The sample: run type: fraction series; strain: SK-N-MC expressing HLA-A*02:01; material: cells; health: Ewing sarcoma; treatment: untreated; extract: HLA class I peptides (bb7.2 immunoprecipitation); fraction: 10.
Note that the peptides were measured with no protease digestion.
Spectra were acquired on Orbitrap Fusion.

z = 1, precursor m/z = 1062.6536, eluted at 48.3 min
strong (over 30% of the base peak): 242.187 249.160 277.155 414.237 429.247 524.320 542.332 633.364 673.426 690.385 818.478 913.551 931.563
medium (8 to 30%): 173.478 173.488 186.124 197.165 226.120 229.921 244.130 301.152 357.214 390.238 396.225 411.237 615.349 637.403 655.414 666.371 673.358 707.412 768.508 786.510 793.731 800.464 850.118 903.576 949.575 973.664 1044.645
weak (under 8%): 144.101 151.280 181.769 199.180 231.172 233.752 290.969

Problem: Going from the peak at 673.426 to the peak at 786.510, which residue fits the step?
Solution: The two peaks differ by 113.084; this matches leucine or isoleucine (L/I), residue mass 113.084.

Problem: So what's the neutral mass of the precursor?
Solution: By the relation M = (m/z − 1.00728) × 1, M is 1061.646 Da.

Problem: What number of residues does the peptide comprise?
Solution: Number of residues: 9.

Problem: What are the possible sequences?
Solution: YLIKDGKLI
Match probability: 99%

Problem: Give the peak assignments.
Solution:
- GK internal, 186.12
- IK internal, 242.19
- KD internal, 244.13
- a2, 249.16
- b2, 277.16
- KDG internal, 301.15
- IKD internal, 357.21
- b3, 390.24
- IKDG internal, 414.24
- KDGK internal, 429.25
- b5-H2O, 615.35
- b5, 633.36
- y6-H2O, 655.41
- b6-NH3, 673.36
- y6, 673.43
- b6, 690.39
- y7, 786.51
- b7-H2O, 800.46
- b7, 818.48
- b8-H2O, 913.55
- b8, 931.56
- precursor-H2O, 1044.65

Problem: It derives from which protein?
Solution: Large ribosomal subunit protein uL3 (RPL3, P39023), residues 291 to 299.

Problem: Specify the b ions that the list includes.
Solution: b2, b3, b5, b6, b7 and b8.